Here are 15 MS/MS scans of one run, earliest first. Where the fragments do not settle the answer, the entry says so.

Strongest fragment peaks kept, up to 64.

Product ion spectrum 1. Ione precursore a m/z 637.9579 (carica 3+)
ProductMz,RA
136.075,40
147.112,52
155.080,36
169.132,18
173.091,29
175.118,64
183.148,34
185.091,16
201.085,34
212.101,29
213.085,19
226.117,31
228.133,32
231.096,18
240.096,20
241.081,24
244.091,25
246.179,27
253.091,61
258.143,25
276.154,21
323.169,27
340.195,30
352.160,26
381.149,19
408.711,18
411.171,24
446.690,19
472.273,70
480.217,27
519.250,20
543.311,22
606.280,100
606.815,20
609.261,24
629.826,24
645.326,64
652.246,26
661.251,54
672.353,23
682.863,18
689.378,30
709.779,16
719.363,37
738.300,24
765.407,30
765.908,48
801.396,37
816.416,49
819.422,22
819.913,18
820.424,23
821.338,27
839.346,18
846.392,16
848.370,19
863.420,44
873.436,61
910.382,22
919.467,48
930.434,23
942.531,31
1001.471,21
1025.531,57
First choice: HDVQEETAAEEEAPVEK as its M+1 isotope (very strong)
Modifications: none
Theoretical neutral mass: 1909.8541 Da
Cleavages seen: 14 of 16
Taxon: Sparus aurata
Residues the ladder does not order: H1-D2, P14-V15
Annotated peaks: y1 = 147.112, b2 = 253.091, y2-H2O = 258.143, y2 = 276.154, b3 = 352.160, b7-H2O^2 = 411.171, b8-H2O^2 = 446.690, y4 = 472.273, b4 = 480.217, y5 = 543.311, b5 = 609.261, y6 = 672.353, b6 = 738.300, y7 = 801.396, b7-H2O = 821.338, b7 = 839.346, b8 = 910.382, y8 = 930.434, y9 = 1001.471

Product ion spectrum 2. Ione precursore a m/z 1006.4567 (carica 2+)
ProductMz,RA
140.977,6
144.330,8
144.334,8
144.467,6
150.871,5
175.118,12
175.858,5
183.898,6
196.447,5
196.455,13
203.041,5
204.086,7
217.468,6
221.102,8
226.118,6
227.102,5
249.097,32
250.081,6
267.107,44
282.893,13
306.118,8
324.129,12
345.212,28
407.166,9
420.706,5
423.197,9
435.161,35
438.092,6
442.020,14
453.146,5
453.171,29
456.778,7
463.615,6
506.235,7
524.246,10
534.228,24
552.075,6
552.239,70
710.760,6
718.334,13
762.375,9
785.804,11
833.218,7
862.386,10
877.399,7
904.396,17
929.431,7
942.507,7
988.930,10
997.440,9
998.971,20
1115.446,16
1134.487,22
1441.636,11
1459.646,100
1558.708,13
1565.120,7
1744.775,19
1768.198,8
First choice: EHGEVPEVTEGEGNSDPTK as its M+1 isotope (strong)
Modifications: none
Theoretical neutral mass: 2009.8814 Da
Cleavages seen: 8 of 18
Taxon: Sparus aurata
Residues the ladder does not order: E1-H2, P6-V8, T9-E10, G11-E12, G13-D16, P17-K19
Annotated peaks: int(PE) = 227.102, b2-H2O = 249.097, b2 = 267.107, b3-H2O = 306.118, b3 = 324.129, y3 = 345.212, int(HGEV) = 423.197, b4-H2O = 435.161, b4 = 453.171, a5 = 524.246, b5-H2O = 534.228, b5 = 552.239, y7 = 718.334, b8 = 877.399, y9 = 904.396, y11 = 1134.487, y14-H2O = 1441.636, y14 = 1459.646, y15 = 1558.708, y17 = 1744.775

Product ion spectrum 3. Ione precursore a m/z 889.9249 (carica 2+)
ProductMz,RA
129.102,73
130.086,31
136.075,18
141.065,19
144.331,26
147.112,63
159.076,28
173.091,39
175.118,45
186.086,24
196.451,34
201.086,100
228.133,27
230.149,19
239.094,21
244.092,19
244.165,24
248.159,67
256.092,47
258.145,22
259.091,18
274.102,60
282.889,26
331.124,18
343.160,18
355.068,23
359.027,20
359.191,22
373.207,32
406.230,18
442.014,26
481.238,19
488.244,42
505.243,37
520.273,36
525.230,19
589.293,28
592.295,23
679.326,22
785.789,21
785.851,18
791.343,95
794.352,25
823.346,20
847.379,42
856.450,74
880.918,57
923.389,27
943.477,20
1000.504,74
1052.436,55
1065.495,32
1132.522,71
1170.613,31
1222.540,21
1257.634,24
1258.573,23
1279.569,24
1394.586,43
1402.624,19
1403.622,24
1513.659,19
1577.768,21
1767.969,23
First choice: EALNAVDREMESGQTK as its M+1 isotope (strong)
Modifications: none
Theoretical neutral mass: 1776.8312 Da
Cleavages seen: 6 of 15
Taxon: Sparus aurata
Residues the ladder does not order: E1-A2, L3-D7, R8-E11, S12-G13
Annotated peaks: y1-H2O = 129.102, y1-NH3 = 130.086, y1 = 147.112, a2 = 173.091, b2 = 201.086, y2-H2O = 230.149, y2 = 248.159, int(ESG-H2O) = 256.092, int(ESG) = 274.102, y3-NH3 = 359.191, b5-H2O = 481.238, y5 = 520.273, p-NH3^2 = 880.918, y9 = 1065.495, b11 = 1258.573, b13 = 1402.624, b13 M+1 = 1403.622, b14-NH3 = 1513.659, y14 = 1577.768

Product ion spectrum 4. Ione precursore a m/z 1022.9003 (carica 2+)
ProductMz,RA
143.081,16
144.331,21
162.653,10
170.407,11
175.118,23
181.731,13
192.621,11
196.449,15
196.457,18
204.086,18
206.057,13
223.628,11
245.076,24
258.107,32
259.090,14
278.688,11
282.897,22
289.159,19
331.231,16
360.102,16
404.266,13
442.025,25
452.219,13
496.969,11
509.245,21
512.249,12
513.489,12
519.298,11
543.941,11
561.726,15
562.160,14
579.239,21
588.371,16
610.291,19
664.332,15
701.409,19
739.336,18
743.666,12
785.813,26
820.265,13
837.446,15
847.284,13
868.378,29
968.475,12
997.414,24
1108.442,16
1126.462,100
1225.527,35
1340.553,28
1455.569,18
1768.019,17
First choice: AADEDSDDVEEEETGYGGR as its M+1 isotope (very strong)
Modifications: none
Theoretical neutral mass: 2042.7825 Da
Cleavages seen: 14 of 18
Taxon: Sparus aurata
Residues the ladder does not order: E4-S6
Annotated peaks: b2 = 143.081, y1 = 175.118, int(DE) = 245.076, b3 = 258.107, int(EE) = 259.090, y3 = 289.159, int(DED) = 360.102, y4 = 452.219, y5 = 509.245, y6 = 610.291, y7 = 739.336, y8 = 868.378, y9 = 997.414, y10-H2O = 1108.442, y10 = 1126.462, y11 = 1225.527, y12 = 1340.553, y13 = 1455.569

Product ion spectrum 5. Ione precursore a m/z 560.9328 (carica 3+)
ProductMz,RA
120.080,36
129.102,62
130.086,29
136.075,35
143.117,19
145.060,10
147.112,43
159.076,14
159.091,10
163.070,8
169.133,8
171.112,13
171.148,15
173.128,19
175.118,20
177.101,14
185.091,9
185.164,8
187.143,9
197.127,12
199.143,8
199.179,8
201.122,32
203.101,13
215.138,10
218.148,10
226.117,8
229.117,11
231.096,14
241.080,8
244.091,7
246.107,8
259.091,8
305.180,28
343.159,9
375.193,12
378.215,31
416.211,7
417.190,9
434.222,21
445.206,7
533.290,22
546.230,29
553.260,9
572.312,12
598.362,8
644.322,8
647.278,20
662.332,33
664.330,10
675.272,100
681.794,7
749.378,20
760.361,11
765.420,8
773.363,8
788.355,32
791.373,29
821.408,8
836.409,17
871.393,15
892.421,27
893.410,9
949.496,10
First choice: RMEEELTEEVESAK as its M+1 isotope (very strong)
Modifications: none
Theoretical neutral mass: 1678.7720 Da
Cleavages seen: 11 of 13
Taxon: Sparus aurata
Residues the ladder does not order: R1-E3
Annotated peaks: y1-H2O = 129.102, y1-NH3 = 130.086, y1 = 147.112, int(SA) = 159.076, int(LT-CO) = 187.143, int(LT-H2O) = 197.127, y2-NH3 = 201.122, int(TE-CO) = 203.101, int(LT) = 215.138, y2 = 218.148, int(EV) = 229.117, int(TE) = 231.096, int(EE-H2O) = 241.080, int(EE) = 259.091, y3 = 305.180, y4-H2O = 416.211, b3 = 417.190, y4 = 434.222, b7^2 = 445.206, y5 = 533.290, b4 = 546.230, y6-H2O = 644.322, a5 = 647.278, y6 = 662.332, b5 = 675.272, a6 = 760.361, y7-H2O = 773.363, b6 = 788.355, y7 = 791.373, b7-H2O = 871.393, y8 = 892.421

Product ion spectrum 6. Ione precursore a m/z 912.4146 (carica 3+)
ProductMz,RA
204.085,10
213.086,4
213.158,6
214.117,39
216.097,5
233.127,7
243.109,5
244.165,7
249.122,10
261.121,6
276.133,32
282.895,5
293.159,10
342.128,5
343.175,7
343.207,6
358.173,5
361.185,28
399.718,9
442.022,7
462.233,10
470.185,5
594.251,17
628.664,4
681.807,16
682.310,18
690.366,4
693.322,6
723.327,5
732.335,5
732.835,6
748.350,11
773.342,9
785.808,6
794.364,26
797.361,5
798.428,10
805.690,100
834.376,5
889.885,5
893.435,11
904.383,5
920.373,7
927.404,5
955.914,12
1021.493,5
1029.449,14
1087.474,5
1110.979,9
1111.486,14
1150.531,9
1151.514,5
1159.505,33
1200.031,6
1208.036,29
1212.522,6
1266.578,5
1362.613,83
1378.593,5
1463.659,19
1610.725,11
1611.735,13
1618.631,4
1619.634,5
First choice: RYPPYFGGEGDENQGGPDQGNRPAR as its M+1 isotope (strong)
Modifications: none
Theoretical neutral mass: 2733.2280 Da
Cleavages seen: 11 of 24
Taxon: Sparus aurata
Residues the ladder does not order: R1-Y2, G8-E9, E12-D18, Q19-R22, P23-R25
Annotated peaks: int(QGG) = 243.109, y3 = 343.207, int(YPP) = 358.173, y7^2 = 399.718, y14^2 = 748.350, y22^3 = 773.342, y7 = 798.428, y23^3 = 805.690, y16^2 = 834.376, y17-H2O^2 = 889.885, y18^2 = 927.404, y19^2 = 955.914, y20^2 = 1029.449, y21^2 = 1110.979, y21^2 M+1 = 1111.486, y22^2 = 1159.505, y23^2 = 1208.036, y15 = 1610.725, y15 M+1 = 1611.735

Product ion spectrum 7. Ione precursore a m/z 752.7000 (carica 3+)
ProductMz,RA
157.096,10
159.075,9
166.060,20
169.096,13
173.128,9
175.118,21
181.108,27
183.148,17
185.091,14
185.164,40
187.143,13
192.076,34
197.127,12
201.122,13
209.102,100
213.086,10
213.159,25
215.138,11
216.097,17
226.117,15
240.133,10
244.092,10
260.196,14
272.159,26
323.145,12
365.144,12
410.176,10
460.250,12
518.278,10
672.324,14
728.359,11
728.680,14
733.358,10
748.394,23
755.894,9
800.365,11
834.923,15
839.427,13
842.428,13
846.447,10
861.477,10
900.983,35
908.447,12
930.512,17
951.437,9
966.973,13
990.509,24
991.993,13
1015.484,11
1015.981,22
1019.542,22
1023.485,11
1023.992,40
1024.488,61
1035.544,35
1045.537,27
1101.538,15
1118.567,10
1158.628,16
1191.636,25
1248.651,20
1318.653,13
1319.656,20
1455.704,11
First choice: AHNSYVQHC[Carbamidomethyl]IDWNRDVLK as its M+1 isotope (very strong)
Modifications: carbamidomethylation on C9
Theoretical neutral mass: 2254.0702 Da
Cleavages seen: 10 of 17
Taxon: Sparus aurata
Residues the ladder does not order: Y5-Q7, W12-V16, L17-K18
Annotated peaks: a2 = 181.108, b2 = 209.102, y2 = 260.196, b3 = 323.145, int(NSY) = 365.144, b4 = 410.176, y11^2 = 728.359, y17^3 = 728.680, b7 = 800.365, y7 = 930.512, y15^2 = 966.973, y16-NH3^2 = 1015.484, y16-NH3^2 M+1 = 1015.981, y16^2 = 1023.992, y16^2 M+1 = 1024.488, y8 = 1045.537, y9 = 1158.628, y10 = 1318.653, y10 M+1 = 1319.656, y11 = 1455.704

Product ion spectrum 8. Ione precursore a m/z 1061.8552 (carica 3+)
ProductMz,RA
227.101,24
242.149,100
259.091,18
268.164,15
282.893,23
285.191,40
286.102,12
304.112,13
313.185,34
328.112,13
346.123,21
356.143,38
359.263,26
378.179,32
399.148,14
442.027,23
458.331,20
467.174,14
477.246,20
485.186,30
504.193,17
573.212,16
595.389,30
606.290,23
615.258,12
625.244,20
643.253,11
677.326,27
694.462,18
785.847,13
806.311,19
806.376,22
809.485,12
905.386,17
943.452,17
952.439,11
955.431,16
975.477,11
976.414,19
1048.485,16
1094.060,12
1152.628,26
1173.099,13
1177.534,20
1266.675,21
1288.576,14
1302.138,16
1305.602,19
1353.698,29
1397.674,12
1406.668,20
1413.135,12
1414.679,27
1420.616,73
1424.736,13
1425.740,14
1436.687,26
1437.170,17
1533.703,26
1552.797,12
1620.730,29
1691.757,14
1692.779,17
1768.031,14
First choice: LGAAPEEESAYVAGERQ[Deamidated]ASNSQQDVHVVLK (moderate); or LGAAPEEESAYVAGERQASNSQQDVHVVLK as its M+1 isotope (very weak); or LGAAPEEESAYVAGERQASN[Deamidated]SQQDVHVVLK (very weak)
The extra dalton could be deamidation or an isotope peak.
Taxon: Sparus aurata
Annotated peaks (best match): b3 = 242.149, a4 = 285.191, b4 = 313.185, int(EES-H2O) = 328.112, int(EES) = 346.123, int(PEE) = 356.143, y3 = 359.263, y4 = 458.331, int(PEEE) = 485.186, y5 = 595.389, int(PEEESA) = 643.253, y6 = 694.462, y7 = 809.485, b10 = 955.431, y18-NH3^2 = 975.477, y10 = 1152.628, y11 = 1266.675, y12 = 1353.698, b27^2 = 1413.135, y13 = 1424.736, y13 M+1 = 1425.740

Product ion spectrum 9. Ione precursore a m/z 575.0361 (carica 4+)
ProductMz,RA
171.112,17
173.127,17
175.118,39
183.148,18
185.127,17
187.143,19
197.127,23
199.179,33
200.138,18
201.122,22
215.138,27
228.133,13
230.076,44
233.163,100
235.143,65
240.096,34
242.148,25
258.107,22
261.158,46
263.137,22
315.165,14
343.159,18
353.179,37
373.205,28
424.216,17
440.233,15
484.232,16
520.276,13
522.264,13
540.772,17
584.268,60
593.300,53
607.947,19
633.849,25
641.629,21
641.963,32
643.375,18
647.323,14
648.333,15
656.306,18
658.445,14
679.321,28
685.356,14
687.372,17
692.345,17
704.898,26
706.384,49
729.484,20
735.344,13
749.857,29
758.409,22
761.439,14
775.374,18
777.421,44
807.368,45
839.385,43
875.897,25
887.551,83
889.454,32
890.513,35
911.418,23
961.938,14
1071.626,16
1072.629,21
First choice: FIITAHDDGRWSLQSEAHGR as its M+1 isotope (very strong)
Modifications: none
Theoretical neutral mass: 2295.1145 Da
Cleavages seen: 10 of 19
Taxon: Sparus aurata
Residues the ladder does not order: F1-I2, G9-Q14, S15-E16, A17-G19
Annotated peaks: y1 = 175.118, a2 = 233.163, b2 = 261.158, y4 = 440.233, y9-NH3^2 = 484.232, y15^3 = 584.268, y16^3 = 607.947, y17^3 = 641.629, y17^3 M+1 = 641.963, y6 = 656.306, y18^3 = 679.321, y12^2 = 692.345, y13^2 = 749.857, y14^2 = 807.368, y15^2 = 875.897, y16^2 = 911.418, y17^2 = 961.938

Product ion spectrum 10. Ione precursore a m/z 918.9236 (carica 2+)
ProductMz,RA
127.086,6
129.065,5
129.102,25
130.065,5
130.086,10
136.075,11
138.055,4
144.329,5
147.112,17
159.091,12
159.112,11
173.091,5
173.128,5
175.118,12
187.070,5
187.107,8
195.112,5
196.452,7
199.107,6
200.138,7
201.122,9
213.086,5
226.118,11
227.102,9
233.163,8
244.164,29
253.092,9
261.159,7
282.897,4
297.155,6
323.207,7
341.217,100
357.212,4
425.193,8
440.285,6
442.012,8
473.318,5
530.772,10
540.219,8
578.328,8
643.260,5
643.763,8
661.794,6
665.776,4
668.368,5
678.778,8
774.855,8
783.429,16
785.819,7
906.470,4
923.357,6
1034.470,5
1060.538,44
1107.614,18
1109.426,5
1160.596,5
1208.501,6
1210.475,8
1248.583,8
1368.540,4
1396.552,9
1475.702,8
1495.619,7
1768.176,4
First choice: TWHDYGYDTAWVPPK as its M+1 isotope (very strong)
Modifications: none
Theoretical neutral mass: 1834.8315 Da
Cleavages seen: 9 of 14
Taxon: Sparus aurata
Residues the ladder does not order: T1-W2, Y5-Y7, D8-A10
Annotated peaks: y1-H2O = 129.102, y1-NH3 = 130.086, immonium Y = 136.075, y1 = 147.112, immonium W = 159.091, y2 = 244.164, y3-H2O = 323.207, y3 = 341.217, b3 = 425.193, y4 = 440.285, b4 = 540.219, y13^2 = 774.855, b7 = 923.357, b10 = 1210.475, b11 = 1396.552, b12 = 1495.619

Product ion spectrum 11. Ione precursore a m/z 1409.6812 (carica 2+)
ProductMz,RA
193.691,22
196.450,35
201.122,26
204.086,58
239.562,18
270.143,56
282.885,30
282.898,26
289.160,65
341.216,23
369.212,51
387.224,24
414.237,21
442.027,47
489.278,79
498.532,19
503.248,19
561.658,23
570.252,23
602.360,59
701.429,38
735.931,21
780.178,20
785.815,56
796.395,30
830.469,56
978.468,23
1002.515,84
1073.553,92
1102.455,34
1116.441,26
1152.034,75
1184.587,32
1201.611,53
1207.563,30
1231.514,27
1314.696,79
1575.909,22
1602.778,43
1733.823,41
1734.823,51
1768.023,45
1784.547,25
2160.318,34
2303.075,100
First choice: VTSVQPGSQAEMC[Carbamidomethyl]QLQAGDEVLTVNR as its M+1 isotope (very strong)
Modifications: carbamidomethylation on C13
Theoretical neutral mass: 2816.3433 Da
Cleavages seen: 14 of 25
Taxon: Sparus aurata
Residues the ladder does not order: V1-T2, S3-V4, P6-E11, C13-Q14, G18-D19, T23-V24, N25-R26
Annotated peaks: b2 = 201.122, b3-H2O = 270.143, y2 = 289.160, b4-H2O = 369.212, b4 = 387.224, y4 = 489.278, int(PGSQAE) = 570.252, y5 = 602.360, y6 = 701.429, y7 = 830.469, y9 = 1002.515, y10 = 1073.553, y21^2 = 1152.034, y11-NH3 = 1184.587, y11 = 1201.611, y22-NH3^2 = 1207.563, y12 = 1314.696, y14 = 1602.778, y15 = 1733.823, y15 M+1 = 1734.823, y21 = 2303.075

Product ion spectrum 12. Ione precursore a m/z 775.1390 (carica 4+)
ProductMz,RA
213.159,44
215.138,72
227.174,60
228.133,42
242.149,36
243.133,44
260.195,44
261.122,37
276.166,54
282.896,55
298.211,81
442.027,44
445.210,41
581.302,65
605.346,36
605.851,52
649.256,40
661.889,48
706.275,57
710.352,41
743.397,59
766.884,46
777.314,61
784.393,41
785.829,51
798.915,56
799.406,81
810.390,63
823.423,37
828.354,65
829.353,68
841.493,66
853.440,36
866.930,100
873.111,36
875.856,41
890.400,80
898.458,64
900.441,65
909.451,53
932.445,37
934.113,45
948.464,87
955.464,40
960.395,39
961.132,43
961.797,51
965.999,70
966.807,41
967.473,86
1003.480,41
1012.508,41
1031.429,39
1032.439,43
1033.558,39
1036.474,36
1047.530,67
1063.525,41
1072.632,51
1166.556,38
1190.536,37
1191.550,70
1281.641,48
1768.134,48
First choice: VVVLESRPTDNPTAHSNLYILAGHENSY as its M+1 isotope (strong)
Modifications: none
Theoretical neutral mass: 3095.5312 Da
Cleavages seen: 9 of 27
Taxon: Sparus aurata
Residues the ladder does not order: L4-N17, H24-Y28
Annotated peaks: int(LAG) = 242.149, b3 = 298.211, y5 = 649.256, y6 = 706.275, y7 = 777.314, y8 = 890.400, b17^2 = 909.451, b18^2 = 965.999, y26^3 = 966.807, y9 = 1003.480, b19^2 = 1047.530

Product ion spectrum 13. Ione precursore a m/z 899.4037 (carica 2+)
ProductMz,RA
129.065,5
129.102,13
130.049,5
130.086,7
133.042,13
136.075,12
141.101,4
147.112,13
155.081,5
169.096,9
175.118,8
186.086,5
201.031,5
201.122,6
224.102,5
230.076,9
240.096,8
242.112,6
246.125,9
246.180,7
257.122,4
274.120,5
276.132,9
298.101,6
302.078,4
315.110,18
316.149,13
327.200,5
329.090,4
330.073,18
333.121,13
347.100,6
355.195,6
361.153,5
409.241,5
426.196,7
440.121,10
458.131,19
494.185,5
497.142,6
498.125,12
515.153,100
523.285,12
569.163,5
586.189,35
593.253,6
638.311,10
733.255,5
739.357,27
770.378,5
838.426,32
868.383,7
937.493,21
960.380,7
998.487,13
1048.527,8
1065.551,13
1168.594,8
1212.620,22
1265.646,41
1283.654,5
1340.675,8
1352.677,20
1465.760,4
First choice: C[Pyro-carbamidomethyl]GEQGAFQVVTDNYVK (moderate)
Annotated peaks: int(GA) = 129.065, y1-H2O = 129.102, y1-NH3 = 130.086, immonium Y = 136.075, y1 = 147.112, int(QG) = 186.086, b2 = 201.031, int(VT) = 201.122, int(DN) = 230.076, y2 = 246.180, int(QGA) = 257.122, int(FQ) = 276.132, a3 = 302.078, int(VTD) = 316.149, int(QVV) = 327.200, b3 = 330.073, y3 = 409.241, b4-H2O = 440.121, b4 = 458.131, int(TDNY) = 494.185, b5-H2O = 497.142, b5-NH3 = 498.125, b5 = 515.153, y4 = 523.285, b6-NH3 = 569.163, b6 = 586.189, y5 = 638.311, b7 = 733.255, y6 = 739.357, y7 = 838.426, y8 = 937.493, b9 = 960.380, y9-NH3 = 1048.527, y9 = 1065.551, y10 = 1212.620, y11-H2O = 1265.646, y11 = 1283.654, y12 = 1340.675

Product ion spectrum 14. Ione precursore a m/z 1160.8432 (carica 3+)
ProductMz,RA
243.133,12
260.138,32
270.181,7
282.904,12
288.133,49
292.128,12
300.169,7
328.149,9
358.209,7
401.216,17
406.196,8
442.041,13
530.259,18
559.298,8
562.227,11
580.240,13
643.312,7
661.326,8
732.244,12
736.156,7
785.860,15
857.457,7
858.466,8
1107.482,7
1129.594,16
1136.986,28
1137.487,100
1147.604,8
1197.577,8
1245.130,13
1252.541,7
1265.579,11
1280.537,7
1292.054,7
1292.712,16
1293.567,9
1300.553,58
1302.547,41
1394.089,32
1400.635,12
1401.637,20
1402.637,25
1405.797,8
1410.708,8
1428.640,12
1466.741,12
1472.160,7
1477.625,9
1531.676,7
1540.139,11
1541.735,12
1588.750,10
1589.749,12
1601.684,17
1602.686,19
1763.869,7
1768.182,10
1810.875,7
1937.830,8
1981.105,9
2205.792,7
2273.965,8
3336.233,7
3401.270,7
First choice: TWIEYWPTEPEC[Carbamidomethyl]ETDIYKPTC[Carbamidomethyl]SGMEEVK as its M+2 isotope (strong)
Modifications: carbamidomethylation on C12 and carbamidomethylation on C21
Theoretical neutral mass: 3477.5091 Da
Cleavages seen: 10 of 27
Taxon: Sparus aurata
Residues the ladder does not order: T1-W2, Y5-W6, P7-E9, P10-D15, P19-S22, G23-K28
Annotated peaks: int(IE) = 243.133, a2 = 260.138, b2 = 288.133, int(WI) = 300.169, int(PTE) = 328.149, b3 = 401.216, int(IEY) = 406.196, b4 = 530.259, int(PEC[Carbamidomethyl]ETD) = 732.244, y19^2 = 1136.986, y10 = 1137.487, y11 = 1265.579, y22-NH3^2 = 1292.054, y22^2 = 1300.553, b22^2 = 1394.089, y12 = 1428.640, y13 = 1541.735

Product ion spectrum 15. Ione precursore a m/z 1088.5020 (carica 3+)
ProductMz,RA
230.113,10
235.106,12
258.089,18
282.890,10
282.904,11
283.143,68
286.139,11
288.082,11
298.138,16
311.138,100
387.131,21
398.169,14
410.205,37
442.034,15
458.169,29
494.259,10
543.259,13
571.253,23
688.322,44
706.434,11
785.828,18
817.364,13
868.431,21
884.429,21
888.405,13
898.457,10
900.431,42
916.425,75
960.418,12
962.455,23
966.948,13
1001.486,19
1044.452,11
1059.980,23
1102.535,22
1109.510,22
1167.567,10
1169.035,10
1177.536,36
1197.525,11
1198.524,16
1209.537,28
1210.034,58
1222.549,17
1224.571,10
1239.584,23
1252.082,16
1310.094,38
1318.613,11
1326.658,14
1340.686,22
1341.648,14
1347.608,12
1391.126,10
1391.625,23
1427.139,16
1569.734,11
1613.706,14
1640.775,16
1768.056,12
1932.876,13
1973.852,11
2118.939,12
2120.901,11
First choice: YFVAYDGDLVADYEAASATHTLAEPEEASR as its M+2 isotope (very strong)
Modifications: none
Theoretical neutral mass: 3260.4786 Da
Cleavages seen: 15 of 29
Taxon: Sparus aurata
Residues the ladder does not order: Y1-F2, Y5-D6, G7-L9, A11-D12, Y13-E14, A16-T19, P25-R30
Annotated peaks: int(AAS) = 230.113, int(AY) = 235.106, a2 = 283.143, int(GDL) = 286.139, int(DGD) = 288.082, int(AEP) = 298.138, b2 = 311.138, b3 = 410.205, y10-NH3^2 = 543.259, y6 = 688.322, y7 = 817.364, y8 = 888.405, y18^2 = 966.948, y9 = 1001.486, b9 = 1044.452, y20^2 = 1059.980, y10 = 1102.535, y21^2 = 1109.510, y11-NH3 = 1222.549, y11 = 1239.584, y24^2 = 1252.082, y26^2 = 1391.126, b26-H2O^2 = 1391.625, y15 = 1569.734, y16 = 1640.775, y18 = 1932.876, y20 = 2118.939

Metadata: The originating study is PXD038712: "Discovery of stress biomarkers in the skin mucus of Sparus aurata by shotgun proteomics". The sample derives from Sparus aurata. Gilthead seabream were exposed to mild and more intense levels of different stressors (overcrowding, repeated net-handling, hypoxia) in triplicate tanks, with four fish per tank sampled. Skin mucus proteomes were profiled by shotgun proteomics to find minimally invasive stress biomarkers and stress-related pathway changes. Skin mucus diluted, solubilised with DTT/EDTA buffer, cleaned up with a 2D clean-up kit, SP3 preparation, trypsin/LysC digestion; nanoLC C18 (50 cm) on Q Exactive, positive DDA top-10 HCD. Conditions of this sample: material: skin mucus; treatment: hypoxia. Digested with trypsin. Instrument: Q Exactive.